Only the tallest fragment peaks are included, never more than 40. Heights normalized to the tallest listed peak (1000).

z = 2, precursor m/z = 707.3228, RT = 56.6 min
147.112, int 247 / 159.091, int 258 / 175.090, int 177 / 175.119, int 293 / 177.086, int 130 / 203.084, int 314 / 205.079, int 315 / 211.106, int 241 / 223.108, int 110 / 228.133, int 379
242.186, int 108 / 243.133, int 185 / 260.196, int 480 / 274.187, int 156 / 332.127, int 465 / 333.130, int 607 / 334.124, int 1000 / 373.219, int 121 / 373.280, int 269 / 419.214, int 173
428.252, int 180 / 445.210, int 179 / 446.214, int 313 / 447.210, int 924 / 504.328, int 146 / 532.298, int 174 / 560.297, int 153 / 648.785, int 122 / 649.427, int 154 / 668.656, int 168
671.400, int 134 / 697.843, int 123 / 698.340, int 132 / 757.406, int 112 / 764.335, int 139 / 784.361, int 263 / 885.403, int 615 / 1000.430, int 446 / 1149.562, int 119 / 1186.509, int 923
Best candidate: VQWDTGSTNSYR
ID confidence: 90%
Backbone bonds with an ion: 5 of 11; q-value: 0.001; From protein: E3 ubiquitin-protein ligase HERC2 (Herc2, A0A0G2JUC9); Residues: 1907-1918; Order not shown by the fragments: V1-Q2, G6-Y11
Peak labels: 159.091 (imm. W) | 175.119 (y1) | 211.106 (b2-NH3) | 228.133 (b2) | 648.785 (y11-H2O^2) | 784.361 (y7) | 885.403 (y8) | 1000.430 (y9) | 1186.509 (y10)

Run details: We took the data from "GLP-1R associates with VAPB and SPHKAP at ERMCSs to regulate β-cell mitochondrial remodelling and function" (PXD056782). Taxon: Rattus norvegicus. The digest was prepared with trypsin. Instrument used: Q Exactive. Fragmentation used: HCD.